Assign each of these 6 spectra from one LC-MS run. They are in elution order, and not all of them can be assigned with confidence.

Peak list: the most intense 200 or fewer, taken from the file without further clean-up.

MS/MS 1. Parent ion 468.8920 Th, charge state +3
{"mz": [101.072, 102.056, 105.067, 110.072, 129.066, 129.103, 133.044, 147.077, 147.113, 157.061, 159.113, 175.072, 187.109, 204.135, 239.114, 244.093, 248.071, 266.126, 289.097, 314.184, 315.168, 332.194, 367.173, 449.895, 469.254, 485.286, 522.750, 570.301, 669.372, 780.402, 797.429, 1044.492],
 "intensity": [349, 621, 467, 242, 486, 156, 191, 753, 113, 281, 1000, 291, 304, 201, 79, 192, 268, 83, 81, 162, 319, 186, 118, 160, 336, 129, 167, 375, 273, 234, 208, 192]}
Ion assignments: y1 +K = 147.113; y2 +G = 204.135; y3 +Q = 332.194; y5 +TH = 570.301; y6 +V = 669.372; y7 +Q = 797.429; y9 +SC(cam) = 1044.492; y9 2+ = 522.750; b2 +SS = 175.072; y1-H2O = 129.103; y2-NH3 = 187.109; y3-H2O = 314.184; y3-NH3 = 315.168; y7-NH3 = 780.402; b2-H2O = 157.061; b3-H2O = 244.093; a2 = 147.077; internal TH = 239.114; internal SC(cam) = 248.071; internal HQ = 266.126; internal C(cam)Q = 289.097; internal THQ = 367.173; immonium Q = 101.072; immonium H = 110.072; immonium C(cam) = 133.044
Putative IDs:
#1 SSSVSC(cam)QVTHQGK	99%
Calculated mass: 1403.6463 Da
Bonds covered: 8 of 12
Neutral mass: 1403.654 Da
Specificity: one end was not made by the enzyme

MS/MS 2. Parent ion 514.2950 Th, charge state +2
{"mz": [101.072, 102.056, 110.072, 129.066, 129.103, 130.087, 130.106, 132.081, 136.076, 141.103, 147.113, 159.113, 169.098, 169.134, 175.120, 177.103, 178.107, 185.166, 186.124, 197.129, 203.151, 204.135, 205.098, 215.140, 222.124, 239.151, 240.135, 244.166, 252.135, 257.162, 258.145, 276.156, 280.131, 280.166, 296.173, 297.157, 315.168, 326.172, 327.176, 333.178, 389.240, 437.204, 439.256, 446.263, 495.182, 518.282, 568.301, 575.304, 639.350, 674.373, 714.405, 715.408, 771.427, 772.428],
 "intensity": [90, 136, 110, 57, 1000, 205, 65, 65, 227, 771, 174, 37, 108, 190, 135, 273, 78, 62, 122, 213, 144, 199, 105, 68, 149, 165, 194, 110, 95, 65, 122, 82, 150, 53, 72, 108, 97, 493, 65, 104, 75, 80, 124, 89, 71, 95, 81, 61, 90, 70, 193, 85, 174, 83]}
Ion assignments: y1 +K = 147.113; y2 +E = 276.156; y3 +I = 389.240; y4 +E(cam) = 575.304; y5 +V = 674.373; y6 +P = 771.427; b2 +KQ = 257.162; b5 +PVE(cam) = 639.350; y1-H2O = 129.103; y1-NH3 = 130.087; y2-H2O = 258.145; b2-H2O = 239.151; b2-NH3 = 240.135; immonium Q = 101.072; immonium E = 102.056; y1-H2O M+1 = 130.106; y6 M+1 = 772.428
Putative IDs:
#1 KQPVE(cam)IEK	45%
#2 (cam)-KQPVEIEK	15%
#3 K(cam)QPVEIEK	5%
These differ only in where the modification sits.
Neutral mass: 1026.575 Da

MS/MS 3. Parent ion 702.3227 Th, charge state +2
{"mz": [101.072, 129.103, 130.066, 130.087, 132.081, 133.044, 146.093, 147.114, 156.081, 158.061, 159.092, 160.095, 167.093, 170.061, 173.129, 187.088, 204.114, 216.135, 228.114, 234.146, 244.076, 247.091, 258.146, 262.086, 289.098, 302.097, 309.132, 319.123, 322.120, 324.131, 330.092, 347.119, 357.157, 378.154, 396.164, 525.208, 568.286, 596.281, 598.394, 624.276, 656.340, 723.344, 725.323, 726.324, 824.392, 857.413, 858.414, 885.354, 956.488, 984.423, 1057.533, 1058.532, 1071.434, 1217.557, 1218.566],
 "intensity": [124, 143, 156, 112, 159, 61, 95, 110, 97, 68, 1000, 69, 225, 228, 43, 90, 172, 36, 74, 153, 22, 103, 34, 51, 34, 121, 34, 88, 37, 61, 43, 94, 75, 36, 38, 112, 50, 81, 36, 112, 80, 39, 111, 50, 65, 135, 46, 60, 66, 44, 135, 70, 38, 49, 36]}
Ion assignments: y1 +K = 147.114; y2 +S = 234.146; y5 +H(cam)EV = 656.340; y7 +SN = 857.413; y8 +V = 956.488; y9 +T = 1057.533; y10 +C(cam) = 1217.557; b2 +WC(cam) = 347.119; b8 = 1071.434; y1-H2O = 129.103; y1-NH3 = 130.087; y2-H2O = 216.135; a2 = 319.123; internal C(cam)T-H2O = 244.076; internal C(cam)T = 262.086; internal NH(cam) = 309.132; internal H(cam)E = 324.131; internal SNH(cam)-H2O = 378.154; internal SNH(cam) = 396.164; internal SNH(cam)E = 525.208; immonium C(cam) = 133.044; immonium W = 159.092; immonium W M+1 = 160.095; y7 M+1 = 858.414; y9 M+1 = 1058.532; y10 M+1 = 1218.566
Putative IDs:
#1 WC(cam)TVSNH(cam)EVSK	60%
#2 WC(cam)TVSNHE(cam)VSK	15%
These differ only in where the modification sits.
Neutral mass: 1402.631 Da

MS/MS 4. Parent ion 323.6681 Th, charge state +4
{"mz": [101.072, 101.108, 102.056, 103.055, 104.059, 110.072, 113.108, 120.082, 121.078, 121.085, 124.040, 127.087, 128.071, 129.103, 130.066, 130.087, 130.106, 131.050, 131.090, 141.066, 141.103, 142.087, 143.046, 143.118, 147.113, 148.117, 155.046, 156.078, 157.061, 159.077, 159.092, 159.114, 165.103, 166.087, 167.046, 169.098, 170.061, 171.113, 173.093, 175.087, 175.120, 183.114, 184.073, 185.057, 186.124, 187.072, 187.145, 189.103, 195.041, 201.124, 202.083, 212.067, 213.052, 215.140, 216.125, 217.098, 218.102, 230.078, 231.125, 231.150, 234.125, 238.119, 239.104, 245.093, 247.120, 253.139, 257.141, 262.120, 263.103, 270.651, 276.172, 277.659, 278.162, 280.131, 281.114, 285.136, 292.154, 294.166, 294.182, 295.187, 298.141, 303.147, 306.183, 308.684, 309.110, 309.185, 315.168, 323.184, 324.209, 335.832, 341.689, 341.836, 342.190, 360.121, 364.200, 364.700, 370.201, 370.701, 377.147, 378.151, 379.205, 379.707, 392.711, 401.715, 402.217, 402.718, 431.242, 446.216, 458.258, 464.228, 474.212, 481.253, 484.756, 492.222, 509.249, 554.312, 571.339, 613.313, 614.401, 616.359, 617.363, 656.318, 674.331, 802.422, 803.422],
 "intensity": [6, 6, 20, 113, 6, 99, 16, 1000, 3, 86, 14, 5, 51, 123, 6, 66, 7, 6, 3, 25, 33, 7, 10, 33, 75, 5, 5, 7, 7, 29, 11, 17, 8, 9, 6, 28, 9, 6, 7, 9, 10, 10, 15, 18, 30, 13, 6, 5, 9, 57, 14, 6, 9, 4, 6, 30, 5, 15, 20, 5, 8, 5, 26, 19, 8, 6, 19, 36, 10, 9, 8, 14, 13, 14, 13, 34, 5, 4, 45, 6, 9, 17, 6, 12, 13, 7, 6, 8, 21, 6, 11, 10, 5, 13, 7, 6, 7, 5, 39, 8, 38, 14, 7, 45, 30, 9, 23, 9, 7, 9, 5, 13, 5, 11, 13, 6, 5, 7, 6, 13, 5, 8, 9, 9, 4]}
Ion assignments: y1 +K = 147.113; y2 +F = 294.182; y3 +H = 431.242; y3 2+ = 216.125; y4 +K(cam) = 616.359; y4 2+ = 308.684; y6 +GE = 802.422; y6 2+ = 401.715; y7 2+ +L = 458.258; b2 +FN = 262.120; b3 +D = 377.147; y1-H2O = 129.103; y1-NH3 = 130.087; y2-H2O = 276.172; y5-H2O 2+ = 364.200; y6-H2O 2+ = 392.711; b2-NH3 = 245.093; b3-NH3 = 360.121; a2 = 234.125; internal LG-CO = 143.118; internal GE-CO = 159.077; internal LG = 171.113; internal GE = 187.072; internal ND-CO = 202.083; internal ND = 230.078; internal HF-CO = 257.141; internal HF = 285.136; internal K(cam)H-CO = 295.187; internal EK(cam) = 315.168; internal K(cam)H = 323.184; internal GEK(cam)H = 509.249; immonium K = 101.108; immonium E = 102.056; immonium H = 110.072; immonium F = 120.082; immonium F M+1 = 121.085; y1-H2O M+1 = 130.106; y1-NH3 M+1 = 131.090; y1 M+1 = 148.117; y4 2+ M+1 = 309.185; y5-H2O 2+ M+1 = 364.700; b3 M+1 = 378.151; y6 2+ M+1 = 402.217; y6 2+ M+2 = 402.718; y4 M+1 = 617.363; y6 M+1 = 803.422
Putative IDs:
#1 FNDLGEK(cam)HFK	80%
#2 FNDLGEKH(cam)FK	10%
These differ only in where the modification sits.
Neutral mass: 1290.643 Da

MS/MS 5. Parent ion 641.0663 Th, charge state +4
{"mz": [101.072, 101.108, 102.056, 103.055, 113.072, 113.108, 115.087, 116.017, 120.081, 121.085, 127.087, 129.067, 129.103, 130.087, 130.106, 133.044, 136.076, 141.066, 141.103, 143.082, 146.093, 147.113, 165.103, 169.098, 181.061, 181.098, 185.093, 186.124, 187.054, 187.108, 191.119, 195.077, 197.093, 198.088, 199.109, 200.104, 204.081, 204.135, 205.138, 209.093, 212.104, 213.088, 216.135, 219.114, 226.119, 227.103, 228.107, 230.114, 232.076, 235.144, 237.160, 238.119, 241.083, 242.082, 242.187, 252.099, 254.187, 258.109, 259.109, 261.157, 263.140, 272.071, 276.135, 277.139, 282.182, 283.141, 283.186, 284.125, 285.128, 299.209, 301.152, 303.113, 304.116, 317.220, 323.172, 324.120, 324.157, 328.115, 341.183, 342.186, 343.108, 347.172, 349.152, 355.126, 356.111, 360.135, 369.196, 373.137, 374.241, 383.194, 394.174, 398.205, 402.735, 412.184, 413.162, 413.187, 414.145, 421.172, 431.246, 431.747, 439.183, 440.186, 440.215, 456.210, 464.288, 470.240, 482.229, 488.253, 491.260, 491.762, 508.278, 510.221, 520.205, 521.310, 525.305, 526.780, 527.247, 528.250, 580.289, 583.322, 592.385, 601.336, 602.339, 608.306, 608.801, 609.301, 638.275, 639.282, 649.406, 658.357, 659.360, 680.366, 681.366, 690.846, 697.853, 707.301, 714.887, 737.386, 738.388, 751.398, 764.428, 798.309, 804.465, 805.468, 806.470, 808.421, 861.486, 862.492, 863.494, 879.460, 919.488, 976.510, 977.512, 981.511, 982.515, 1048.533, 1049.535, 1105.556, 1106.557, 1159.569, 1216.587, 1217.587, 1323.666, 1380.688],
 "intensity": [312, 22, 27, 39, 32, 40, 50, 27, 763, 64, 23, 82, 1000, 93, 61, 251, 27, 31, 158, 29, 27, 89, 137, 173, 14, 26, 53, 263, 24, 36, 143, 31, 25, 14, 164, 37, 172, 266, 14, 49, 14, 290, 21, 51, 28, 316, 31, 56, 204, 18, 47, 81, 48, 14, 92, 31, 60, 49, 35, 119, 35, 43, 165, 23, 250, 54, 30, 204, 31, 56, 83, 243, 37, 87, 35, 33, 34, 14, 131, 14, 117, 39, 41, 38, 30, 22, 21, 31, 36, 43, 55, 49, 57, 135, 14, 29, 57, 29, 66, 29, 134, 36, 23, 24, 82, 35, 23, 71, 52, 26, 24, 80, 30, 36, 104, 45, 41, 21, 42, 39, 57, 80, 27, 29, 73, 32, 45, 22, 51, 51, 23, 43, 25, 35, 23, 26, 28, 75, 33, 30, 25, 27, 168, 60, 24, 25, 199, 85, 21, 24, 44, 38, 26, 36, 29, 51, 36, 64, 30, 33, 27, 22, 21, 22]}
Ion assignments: y1 +K = 147.113; y2 +G = 204.135; y3 +L = 317.220; y4 +F = 464.288; y5 +K = 592.385; y7 +PD = 804.465; y7 2+ = 402.735; y8 +D = 919.488; y9 +E = 1048.533; y11 +FQ = 1323.666; y12 2+ +A = 697.853; b2 +(cam)-LK = 299.209; b4 +PE = 525.305; b6 +PD = 737.386; b6 2+ = 369.196; b7 +A = 808.421; y1-H2O = 129.103; y1-NH3 = 130.087; y2-H2O = 186.124; y2-NH3 = 187.108; y10-NH3 = 1159.569; y10-NH3 2+ = 580.289; b2-NH3 = 282.182; b2-H2O 2+ = 141.103; b4-NH3 = 508.278; internal PDA = 284.125; internal C(cam)AA = 303.113; internal PEP = 324.157; internal DPD = 328.115; internal PDK = 341.183; internal AFQ = 347.172; internal QED-H2O = 355.126; internal AQC(cam) = 360.135; internal QED = 373.137; internal PDAQ = 412.184; internal PEPD = 439.183; internal DPDK = 456.210; internal PDKF = 488.253; internal PEPDA = 510.221; internal FQED = 520.205; internal PDKFL = 601.336; internal PDKFLG = 658.357; immonium Q = 101.072; immonium K = 101.108; immonium E = 102.056; immonium F = 120.081; immonium C(cam) = 133.044; immonium F M+1 = 121.085; y1-H2O M+1 = 130.106; y2 M+1 = 205.138; b2-NH3 M+1 = 283.186; internal PDA M+1 = 285.128; internal C(cam)AA M+1 = 304.116; internal PDK M+1 = 342.186; internal PDAQ M+1 = 413.187; internal PEPD M+1 = 440.186; internal PDKFL M+1 = 602.339; internal PDKFLG M+1 = 659.360; b6 M+1 = 738.388; y7 M+1 = 805.468; y7 M+2 = 806.470; y9 M+1 = 1049.535
Putative IDs:
#1 (cam)-LKPEPDAQC(cam)AAFQEDPDKFLGK	50%
#2 LK(cam)PEPDAQC(cam)AAFQEDPDKFLGK	15%
These differ only in where the modification sits.
Neutral mass: 2560.236 Da

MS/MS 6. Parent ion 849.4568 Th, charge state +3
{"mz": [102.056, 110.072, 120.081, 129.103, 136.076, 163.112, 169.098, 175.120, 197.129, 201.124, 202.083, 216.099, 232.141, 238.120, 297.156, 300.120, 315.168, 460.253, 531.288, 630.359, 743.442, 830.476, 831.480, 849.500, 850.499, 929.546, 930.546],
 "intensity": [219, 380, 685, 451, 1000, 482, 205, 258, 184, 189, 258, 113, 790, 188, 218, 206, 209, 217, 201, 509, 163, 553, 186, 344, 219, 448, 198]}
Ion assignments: y1 +R = 175.120; y2 +G = 232.141; y4 +LN(deam) = 460.253; y5 +A = 531.288; y6 +V = 630.359; y7 +I = 743.442; y8 +S = 830.476; y9 +V = 929.546; b2 +NS = 202.083; b3 +I = 315.168; b3-H2O = 297.156; internal SI = 201.124; internal TN = 216.099; immonium E = 102.056; immonium Y = 136.076; y8 M+1 = 831.480; y9 M+1 = 930.546
Putative IDs:
#1 NSITLTNLNPGTEYVVSIVALN(deam)GR	90%
Calculated mass: 2545.3388 Da
Bonds covered: 10 of 23
Neutral mass: 2545.349 Da

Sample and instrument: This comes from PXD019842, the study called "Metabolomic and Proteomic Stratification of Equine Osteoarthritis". Material from Equus caballus was analysed. Digested with trypsin. Data acquired on Q Exactive.